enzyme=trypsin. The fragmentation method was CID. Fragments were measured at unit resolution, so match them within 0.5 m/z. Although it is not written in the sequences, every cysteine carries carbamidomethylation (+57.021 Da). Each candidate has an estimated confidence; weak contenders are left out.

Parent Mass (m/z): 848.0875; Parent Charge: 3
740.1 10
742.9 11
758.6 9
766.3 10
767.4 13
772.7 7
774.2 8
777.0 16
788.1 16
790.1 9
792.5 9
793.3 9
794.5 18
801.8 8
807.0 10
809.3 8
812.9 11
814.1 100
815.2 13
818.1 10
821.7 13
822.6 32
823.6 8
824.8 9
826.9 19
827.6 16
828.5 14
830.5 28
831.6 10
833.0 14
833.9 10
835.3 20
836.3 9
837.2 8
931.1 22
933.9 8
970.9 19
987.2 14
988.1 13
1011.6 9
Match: unknown
Measured neutral mass: 2541.241 Da